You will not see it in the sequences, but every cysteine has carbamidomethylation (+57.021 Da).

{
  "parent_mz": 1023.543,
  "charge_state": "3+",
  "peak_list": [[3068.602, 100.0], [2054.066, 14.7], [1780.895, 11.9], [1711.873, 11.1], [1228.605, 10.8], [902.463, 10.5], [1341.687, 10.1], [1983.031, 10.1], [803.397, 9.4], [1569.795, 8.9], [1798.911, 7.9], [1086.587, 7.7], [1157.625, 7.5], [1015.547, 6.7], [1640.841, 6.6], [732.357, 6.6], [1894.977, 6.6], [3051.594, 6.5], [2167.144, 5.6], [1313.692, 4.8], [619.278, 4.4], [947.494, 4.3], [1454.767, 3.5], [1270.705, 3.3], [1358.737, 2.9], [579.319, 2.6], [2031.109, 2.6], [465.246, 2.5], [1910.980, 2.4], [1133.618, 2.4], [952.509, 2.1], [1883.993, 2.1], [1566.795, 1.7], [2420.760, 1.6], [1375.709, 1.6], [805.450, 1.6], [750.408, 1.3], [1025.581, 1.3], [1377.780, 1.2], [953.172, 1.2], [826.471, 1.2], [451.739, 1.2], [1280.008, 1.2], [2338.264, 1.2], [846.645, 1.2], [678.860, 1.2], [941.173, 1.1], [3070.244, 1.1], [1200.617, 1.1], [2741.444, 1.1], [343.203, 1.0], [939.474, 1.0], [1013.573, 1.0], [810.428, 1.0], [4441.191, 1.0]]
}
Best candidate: VDLHLLNHDGNIIDAASIAAIVALCHFR
Chance of being right: 99%
Close rivals: none
Mods: only the fixed ones
Formula: C136H218N40O39S
Calculated mass: 3067.6026 Da
Explained intensity: 88%
Source protein: Exosome complex component RRP45 (Exosc9, Q9JHI7)
Residues: 134-161
Protein's organism: Mus musculus
Order not shown by the fragments: V1-L3, L5-N7, H8-N11, C25-R28
Peak annotations:
y7²⁺	451.739
b4	465.246
y10²⁺	579.319
y4	619.278
y5	732.357
y14²⁺	750.408
y6	803.397
b7	805.450
y7	902.463
b18-H2O²⁺	947.494
y8	1015.547
y9	1086.587
b22²⁺	1133.618
y10	1157.625
a11	1200.617
b11	1228.605
y11	1270.705
a12	1313.692
b12	1341.687
b13	1454.767
b14	1569.795
b15	1640.841
b16	1711.873
b17-H2O	1780.895
b17	1798.911
b18-NH3	1894.977
b19	1983.031
b20	2054.066
b21	2167.144
y25	2741.444
prec	3068.602

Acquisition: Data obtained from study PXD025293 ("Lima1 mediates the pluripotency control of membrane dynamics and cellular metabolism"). The sample derives from Mus musculus. Proximity-biotinylated lysates (1 mg) digested with LysC/trypsin; biotinylated peptides enriched with anti-biotin antibody beads; C18 Stage tips; nanoElute C18 90 min gradient; timsTOF Pro positive mode PASEF. Sample details: treatment: proximity-dependent biotinylation of Lima1 interactors; extract: anti-biotin antibody enrichment of biotinylated peptides. Enzyme used for proteolysis: trypsin. Recorded on timsTOF Pro. Peaks come from MaxQuant's processed lists, in which most multiply charged fragments are given as 1+.